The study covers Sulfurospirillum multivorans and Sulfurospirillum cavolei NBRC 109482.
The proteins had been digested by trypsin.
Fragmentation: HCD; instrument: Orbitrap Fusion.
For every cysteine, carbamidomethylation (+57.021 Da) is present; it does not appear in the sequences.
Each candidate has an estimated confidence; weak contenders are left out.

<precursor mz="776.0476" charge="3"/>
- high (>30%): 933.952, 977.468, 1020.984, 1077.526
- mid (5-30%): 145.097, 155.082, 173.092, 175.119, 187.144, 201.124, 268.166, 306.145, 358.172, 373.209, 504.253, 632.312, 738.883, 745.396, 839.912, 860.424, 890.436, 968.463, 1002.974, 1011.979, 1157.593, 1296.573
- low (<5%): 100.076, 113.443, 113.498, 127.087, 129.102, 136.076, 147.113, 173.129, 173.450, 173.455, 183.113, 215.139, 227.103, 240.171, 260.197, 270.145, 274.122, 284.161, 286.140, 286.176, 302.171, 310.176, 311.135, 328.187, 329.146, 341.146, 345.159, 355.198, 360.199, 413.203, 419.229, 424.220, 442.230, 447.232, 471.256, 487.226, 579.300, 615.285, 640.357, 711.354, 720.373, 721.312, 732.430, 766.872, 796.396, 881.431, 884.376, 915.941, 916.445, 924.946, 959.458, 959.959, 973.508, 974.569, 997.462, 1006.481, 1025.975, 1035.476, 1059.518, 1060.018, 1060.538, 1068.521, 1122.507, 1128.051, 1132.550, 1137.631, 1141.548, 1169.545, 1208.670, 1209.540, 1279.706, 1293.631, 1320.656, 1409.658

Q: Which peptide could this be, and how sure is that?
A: ATLSSSTSDRYPSLDLQGSGQR
ID confidence: firm

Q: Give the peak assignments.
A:
y19^2: 1020.984
y18^2: 977.468
y17^2: 933.952
y20^2: 1077.526
b3-18: 268.166
y7: 745.396
y5: 504.253
y16^2: 890.436
b2: 173.092
y6: 632.312
y15^2: 839.912
y13^2: 738.883
y8: 860.424
a2: 145.097
y19-18^2: 1011.979
y11: 1157.593
int LS: 201.124
y1: 175.119
int TL-28: 187.144
b2-18: 155.082
b4: 373.209
y18-18^2: 968.463
y14^2: 796.396
b4-18: 355.198
y10: 1060.538
int LS-28: 173.129
y20-18^2: 1068.521
b11: 1169.545
int TL: 215.139
int PSLD: 413.203
y9: 973.508
b10: 1006.481
y11^2: 579.300
y4: 447.232
y17-18^2: 924.946
y6-17: 615.285
y3: 360.199
b5-18: 442.230
int TLS-18: 284.161
b3: 286.176
y16-18^2: 881.431
y12: 1320.656
immonium Y: 136.076
int TLS: 302.171
int LS-18: 183.113
y21^2: 1128.051
a11: 1141.548
y5-17: 487.226

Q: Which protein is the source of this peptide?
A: RND efflux system, outer membrane lipoprotein, CmeC (SMUL_1361, A0AA86AN05, Sulfurospirillum multivorans), residues 84 to 105.

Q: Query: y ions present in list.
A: y1, y3, y4, y5, y6, y7, y8, y9, y10, y11, y12, y13, y14, y15, y16, y17, y18, y19, y20 and y21.

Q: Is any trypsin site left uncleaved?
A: 1, located after R10.